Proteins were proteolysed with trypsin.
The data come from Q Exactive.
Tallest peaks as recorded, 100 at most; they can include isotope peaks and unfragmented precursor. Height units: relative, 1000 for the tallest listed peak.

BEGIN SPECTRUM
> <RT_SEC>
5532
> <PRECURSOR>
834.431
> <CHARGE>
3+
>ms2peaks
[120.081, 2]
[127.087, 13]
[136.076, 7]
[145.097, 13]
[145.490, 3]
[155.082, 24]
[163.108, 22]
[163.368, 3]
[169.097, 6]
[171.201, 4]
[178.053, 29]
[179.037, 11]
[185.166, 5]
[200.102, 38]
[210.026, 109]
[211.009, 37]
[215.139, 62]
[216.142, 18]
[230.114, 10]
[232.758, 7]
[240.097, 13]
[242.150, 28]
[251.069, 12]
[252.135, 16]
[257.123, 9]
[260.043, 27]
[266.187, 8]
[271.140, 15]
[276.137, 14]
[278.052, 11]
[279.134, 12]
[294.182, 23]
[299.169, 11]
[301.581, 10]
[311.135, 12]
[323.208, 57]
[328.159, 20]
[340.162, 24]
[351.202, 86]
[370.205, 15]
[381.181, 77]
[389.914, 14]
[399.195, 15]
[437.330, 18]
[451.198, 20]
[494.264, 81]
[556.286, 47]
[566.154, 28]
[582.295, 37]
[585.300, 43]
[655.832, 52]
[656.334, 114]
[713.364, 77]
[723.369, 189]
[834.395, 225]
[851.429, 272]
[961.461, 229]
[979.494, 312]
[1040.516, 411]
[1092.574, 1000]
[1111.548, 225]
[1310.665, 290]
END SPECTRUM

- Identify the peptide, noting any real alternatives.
  * GPPVSFQQAQAQAVLQQTQLSM[+15.9949]K 0.99

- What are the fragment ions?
  imm(F) = 120.081; a2 = 127.087; b2 = 155.082; QA internal = 200.102; QT internal = 230.114; LQ internal = 242.150; b3 = 252.135; QQ internal = 257.123; AQA internal = 271.140; y2-18 = 276.137; PPV internal = 294.182; QAV internal = 299.169; a4 = 323.208; QQA internal = 328.159; b4 = 351.202; y3 = 381.181; y4 = 494.264; b6 = 585.300; b7 = 713.364; y6 = 723.369; y7 = 851.429; y8 = 979.494; b10 = 1040.516; y9 = 1092.574; b11 = 1111.548; b13 = 1310.665

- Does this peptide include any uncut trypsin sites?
  Missed cleavages: none.